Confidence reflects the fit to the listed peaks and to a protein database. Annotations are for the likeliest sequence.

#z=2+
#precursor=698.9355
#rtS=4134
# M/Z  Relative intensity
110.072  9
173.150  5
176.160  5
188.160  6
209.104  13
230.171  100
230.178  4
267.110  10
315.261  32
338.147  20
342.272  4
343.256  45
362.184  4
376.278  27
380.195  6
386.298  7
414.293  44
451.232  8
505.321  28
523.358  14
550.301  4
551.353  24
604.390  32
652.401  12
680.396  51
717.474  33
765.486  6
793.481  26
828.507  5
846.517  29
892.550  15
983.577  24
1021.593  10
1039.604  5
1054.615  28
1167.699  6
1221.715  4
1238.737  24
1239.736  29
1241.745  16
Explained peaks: 110.072 imm. H, 209.104 int. AH, 230.171 whole tag, 267.110 int. HE, 315.261 a1, 338.147 int. AHE, 343.256 b1, 362.184 int. HEI-H2O, 376.278 y1, 380.195 int. HEI, 386.298 a2, 414.293 b2, 451.232 int. AHEI, 505.321 y2, 523.358 a3, 551.353 b3, 604.390 y3, 652.401 a4, 680.396 b4, 717.474 y4, 765.486 a5, 793.481 b5, 828.507 y5-H2O, 846.517 y5, 892.550 b6, 983.577 y6, 1021.593 b7, 1054.615 y7
Suggested sequence: [TMT6plex]-IAHEIVEK[TMT6plex] (secure, 99%)
Modified residues: a TMT 6/10/11-plex tag on the N-terminus and a TMT 6/10/11-plex tag on K8 | Formula: C58[13C]8H111N13[15N]2O17 | Theoretical neutral mass: 1395.8491 Da | Bond coverage: 7 of 7 | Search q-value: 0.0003 | Protein match: Bifunctional protein PyrR (pyrR, B8FT14) | Location: 22-29 | Residues whose order the peaks leave open: none

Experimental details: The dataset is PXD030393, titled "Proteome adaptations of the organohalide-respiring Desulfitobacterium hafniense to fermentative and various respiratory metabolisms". The sample was prepared from Desulfitobacterium hafniense DCB-2. Recorded for this sample: strain: DCB-2; material: cells; extract: OFF-Gel peptide fraction; fraction: 05. For digestion, trypsin was used. Spectra from Orbitrap Fusion Lumos, fragmentation method HCD.